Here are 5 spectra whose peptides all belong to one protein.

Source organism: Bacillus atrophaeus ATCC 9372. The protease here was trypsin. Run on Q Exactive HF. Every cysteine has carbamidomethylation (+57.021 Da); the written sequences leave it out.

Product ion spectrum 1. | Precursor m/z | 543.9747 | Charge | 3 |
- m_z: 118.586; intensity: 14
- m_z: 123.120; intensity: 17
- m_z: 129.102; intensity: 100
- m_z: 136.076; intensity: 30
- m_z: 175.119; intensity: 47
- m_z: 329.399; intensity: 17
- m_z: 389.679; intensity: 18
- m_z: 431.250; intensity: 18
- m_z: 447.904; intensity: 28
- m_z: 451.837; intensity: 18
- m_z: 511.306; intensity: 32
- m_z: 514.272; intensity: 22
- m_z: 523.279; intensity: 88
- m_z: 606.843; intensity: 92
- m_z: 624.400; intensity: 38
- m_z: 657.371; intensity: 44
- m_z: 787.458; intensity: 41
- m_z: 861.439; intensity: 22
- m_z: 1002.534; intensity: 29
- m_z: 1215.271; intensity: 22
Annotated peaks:
175.119	y(1)
511.306	y(4)
624.400	y(5)
787.458	y(6)
1002.534	y(8)
606.843	y(10)^2
657.371	y(11)^2
136.076	imm(Y)
Peptide call: TSKTPLSQYLAHKR, 99%

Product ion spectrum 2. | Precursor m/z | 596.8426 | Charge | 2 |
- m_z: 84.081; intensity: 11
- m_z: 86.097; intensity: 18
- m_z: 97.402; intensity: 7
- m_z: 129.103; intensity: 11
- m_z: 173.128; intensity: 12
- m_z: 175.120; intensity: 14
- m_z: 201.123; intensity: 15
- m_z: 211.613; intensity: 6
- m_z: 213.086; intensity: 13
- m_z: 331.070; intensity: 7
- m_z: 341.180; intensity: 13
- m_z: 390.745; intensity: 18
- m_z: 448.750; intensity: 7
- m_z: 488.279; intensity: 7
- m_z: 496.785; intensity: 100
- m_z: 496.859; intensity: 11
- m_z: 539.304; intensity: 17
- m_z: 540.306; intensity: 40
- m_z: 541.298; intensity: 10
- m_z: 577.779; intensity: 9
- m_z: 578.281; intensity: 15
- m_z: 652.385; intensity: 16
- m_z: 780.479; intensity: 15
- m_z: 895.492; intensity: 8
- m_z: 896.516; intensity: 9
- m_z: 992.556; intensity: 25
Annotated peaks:
175.120	y(1)
539.304	y(4)
652.385	y(5)
780.479	y(6)
390.745	y(6)^2
992.556	y(8)
496.785	y(8)^2
540.306	y(9)^2
201.123	b(2)
541.298	b(5)
488.279	y(8)-NH3^2
173.128	a(2)
213.086	PD internal
341.180	PDK internal
84.081	imm(K-NH3)
86.097	imm(L/I)
Peptide call: ISPDKLNHIR, 99%

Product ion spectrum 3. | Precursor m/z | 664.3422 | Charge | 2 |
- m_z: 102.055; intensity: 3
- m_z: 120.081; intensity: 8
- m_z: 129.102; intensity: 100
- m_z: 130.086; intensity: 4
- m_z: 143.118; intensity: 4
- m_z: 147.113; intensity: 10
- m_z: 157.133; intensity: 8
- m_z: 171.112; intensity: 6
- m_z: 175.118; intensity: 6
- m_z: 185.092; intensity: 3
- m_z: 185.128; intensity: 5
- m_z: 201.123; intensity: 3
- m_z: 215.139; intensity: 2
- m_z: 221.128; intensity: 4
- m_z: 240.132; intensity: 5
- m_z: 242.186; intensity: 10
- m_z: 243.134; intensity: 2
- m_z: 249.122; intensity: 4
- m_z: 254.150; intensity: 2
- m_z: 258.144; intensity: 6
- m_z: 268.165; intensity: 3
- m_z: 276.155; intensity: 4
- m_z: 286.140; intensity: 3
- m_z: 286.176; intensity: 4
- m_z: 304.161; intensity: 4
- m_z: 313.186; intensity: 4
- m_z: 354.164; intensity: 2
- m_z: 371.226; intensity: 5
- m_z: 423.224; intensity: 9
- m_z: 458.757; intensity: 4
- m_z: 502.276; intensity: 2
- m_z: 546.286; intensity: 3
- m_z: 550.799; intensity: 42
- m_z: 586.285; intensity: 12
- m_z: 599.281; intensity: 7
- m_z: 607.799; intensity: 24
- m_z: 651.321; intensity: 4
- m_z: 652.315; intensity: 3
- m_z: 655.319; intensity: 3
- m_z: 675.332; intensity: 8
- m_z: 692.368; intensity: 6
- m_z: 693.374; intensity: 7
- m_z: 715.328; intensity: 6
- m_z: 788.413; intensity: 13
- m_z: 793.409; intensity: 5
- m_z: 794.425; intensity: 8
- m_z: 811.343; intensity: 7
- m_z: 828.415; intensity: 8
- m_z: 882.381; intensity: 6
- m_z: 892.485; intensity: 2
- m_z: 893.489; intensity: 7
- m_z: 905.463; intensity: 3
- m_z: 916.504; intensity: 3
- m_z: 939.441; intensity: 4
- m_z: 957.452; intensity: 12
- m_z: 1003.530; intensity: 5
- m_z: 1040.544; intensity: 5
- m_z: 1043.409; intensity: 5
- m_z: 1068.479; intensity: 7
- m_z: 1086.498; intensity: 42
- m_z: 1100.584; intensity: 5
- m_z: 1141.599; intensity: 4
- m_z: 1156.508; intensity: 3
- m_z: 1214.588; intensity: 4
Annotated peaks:
147.113	y(1)
276.155	y(2)
423.224	y(3)
586.285	y(4)
715.328	y(5)
828.415	y(6)
957.452	y(7)
1086.498	y(8)
1214.588	y(9)
607.799	y(9)^2
242.186	b(2)
371.226	b(3)
905.463	b(7)
129.102	y(1)-H2O
130.086	y(1)-NH3
258.144	y(2)-H2O
939.441	y(7)-H2O
1068.479	y(8)-H2O
599.281	y(9)-NH3^2
102.055	imm(E)
120.081	imm(F)
Peptide call: IKEELEYFEK, 99%
Likely interfering peptide: IDPSKLELEER/2 at m/z 664.86, with y(1) 175.118, y(2) 304.161, y(4) 546.286, y(5) 675.332, y(6) 788.413, y(7) 916.504

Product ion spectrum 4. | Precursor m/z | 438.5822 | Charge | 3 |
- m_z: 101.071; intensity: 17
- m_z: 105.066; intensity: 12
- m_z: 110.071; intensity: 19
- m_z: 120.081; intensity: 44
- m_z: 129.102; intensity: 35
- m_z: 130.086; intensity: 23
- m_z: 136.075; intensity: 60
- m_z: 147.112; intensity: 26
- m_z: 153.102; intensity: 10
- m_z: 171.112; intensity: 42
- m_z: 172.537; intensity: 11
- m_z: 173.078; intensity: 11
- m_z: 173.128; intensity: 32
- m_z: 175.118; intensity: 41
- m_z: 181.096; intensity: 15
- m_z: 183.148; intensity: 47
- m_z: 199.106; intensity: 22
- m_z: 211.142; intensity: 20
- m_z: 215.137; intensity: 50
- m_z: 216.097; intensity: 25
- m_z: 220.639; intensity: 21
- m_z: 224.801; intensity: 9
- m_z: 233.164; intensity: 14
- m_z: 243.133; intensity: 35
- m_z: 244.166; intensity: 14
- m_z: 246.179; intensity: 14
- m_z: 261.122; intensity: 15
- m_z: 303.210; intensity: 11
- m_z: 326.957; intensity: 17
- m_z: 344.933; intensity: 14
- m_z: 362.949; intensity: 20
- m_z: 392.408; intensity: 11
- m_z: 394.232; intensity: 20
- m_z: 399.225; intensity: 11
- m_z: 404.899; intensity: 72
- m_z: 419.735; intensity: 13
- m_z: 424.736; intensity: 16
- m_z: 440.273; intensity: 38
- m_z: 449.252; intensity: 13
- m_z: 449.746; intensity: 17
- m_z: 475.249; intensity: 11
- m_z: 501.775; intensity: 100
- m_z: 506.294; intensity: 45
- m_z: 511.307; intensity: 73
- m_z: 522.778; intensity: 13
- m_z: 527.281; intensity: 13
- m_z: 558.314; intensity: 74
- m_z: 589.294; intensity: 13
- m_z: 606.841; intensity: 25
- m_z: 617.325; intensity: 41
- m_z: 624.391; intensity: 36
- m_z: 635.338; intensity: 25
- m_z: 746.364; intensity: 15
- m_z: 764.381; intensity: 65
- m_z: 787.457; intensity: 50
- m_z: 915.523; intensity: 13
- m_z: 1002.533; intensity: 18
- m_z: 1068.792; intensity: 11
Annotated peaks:
175.118	y(1)
303.210	y(2)
440.273	y(3)
220.639	y(3)^2
511.307	y(4)
624.391	y(5)
787.457	y(6)
394.232	y(6)^2
915.523	y(7)
1002.533	y(8)
501.775	y(8)^2
558.314	y(9)^2
606.841	y(10)^2
404.899	y(10)^3
199.106	b(2)
399.225	b(4)
527.281	b(5)
449.746	y(7)-NH3^2
181.096	b(2)-H2O
171.112	a(2)
183.148	PL-CO internal
211.142	PL internal
216.097	SQ internal
589.294	PLSQY internal
101.071	imm(Q)
110.071	imm(H)
136.075	imm(Y)
Peptide call: TPLSQYLAHKR, 99%

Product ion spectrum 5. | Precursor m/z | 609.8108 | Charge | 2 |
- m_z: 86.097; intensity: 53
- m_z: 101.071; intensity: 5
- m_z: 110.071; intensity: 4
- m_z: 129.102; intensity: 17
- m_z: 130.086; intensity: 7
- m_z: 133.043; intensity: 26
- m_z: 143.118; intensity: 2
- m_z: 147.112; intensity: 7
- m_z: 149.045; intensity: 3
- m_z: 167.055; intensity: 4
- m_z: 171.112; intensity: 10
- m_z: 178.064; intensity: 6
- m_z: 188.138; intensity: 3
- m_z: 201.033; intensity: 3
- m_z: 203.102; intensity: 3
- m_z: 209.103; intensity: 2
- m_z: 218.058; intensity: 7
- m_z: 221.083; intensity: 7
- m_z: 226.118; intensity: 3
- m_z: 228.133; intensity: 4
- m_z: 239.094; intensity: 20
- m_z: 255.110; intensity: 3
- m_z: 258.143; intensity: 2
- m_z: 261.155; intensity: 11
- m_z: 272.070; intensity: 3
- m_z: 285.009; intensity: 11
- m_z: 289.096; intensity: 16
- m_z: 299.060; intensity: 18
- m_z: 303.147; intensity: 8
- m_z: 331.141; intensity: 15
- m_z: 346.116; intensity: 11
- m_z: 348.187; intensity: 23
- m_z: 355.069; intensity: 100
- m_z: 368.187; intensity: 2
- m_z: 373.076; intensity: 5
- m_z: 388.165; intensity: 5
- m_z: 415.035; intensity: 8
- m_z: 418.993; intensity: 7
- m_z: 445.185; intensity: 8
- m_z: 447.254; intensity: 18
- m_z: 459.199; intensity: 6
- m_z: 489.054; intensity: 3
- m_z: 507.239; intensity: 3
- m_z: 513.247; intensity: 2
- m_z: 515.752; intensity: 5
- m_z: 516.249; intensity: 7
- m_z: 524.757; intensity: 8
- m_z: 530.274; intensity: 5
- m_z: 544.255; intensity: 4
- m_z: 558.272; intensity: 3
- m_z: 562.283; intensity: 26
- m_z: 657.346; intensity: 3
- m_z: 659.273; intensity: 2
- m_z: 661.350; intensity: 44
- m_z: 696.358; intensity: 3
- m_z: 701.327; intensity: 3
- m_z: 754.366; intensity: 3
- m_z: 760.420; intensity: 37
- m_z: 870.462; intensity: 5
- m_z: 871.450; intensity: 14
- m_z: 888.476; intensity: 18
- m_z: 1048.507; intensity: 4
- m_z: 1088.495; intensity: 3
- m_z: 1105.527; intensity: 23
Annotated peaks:
147.112	y(1)
261.155	y(2)
348.187	y(3)
447.254	y(4)
562.283	y(5)
661.350	y(6)
760.420	y(7)
888.476	y(8)
1048.507	y(9)
524.757	y(9)^2
1105.527	y(10)
171.112	b(2)
331.141	b(3)
459.199	b(4)
558.272	b(5)
129.102	y(1)-H2O
130.086	y(1)-NH3
870.462	y(8)-H2O
515.752	y(9)-H2O^2
516.249	y(9)-NH3^2
1088.495	y(10)-NH3
143.118	a(2)
303.147	a(3)
530.274	a(5)
218.058	GC internal
228.133	QV internal
289.096	CQ internal
346.116	GCQ internal
388.165	CQV internal
445.185	GCQV internal
86.097	imm(L/I)
101.071	imm(Q)
133.043	imm(C(cam))
Peptide call: IGCQVVDVSNK, 99%

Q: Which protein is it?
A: Putative pyruvate, phosphate dikinase regulatory protein (BATR1942_10925, A0ABM5LYZ4).

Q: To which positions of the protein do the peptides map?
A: TSKTPLSQYLAHKR (155-168), TPLSQYLAHKR (158-168), ISPDKLNHIR (199-208), IKEELEYFEK (229-238), IGCQVVDVSNK (243-253).

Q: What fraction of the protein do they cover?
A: 45 of 270 amino acid residues (17%).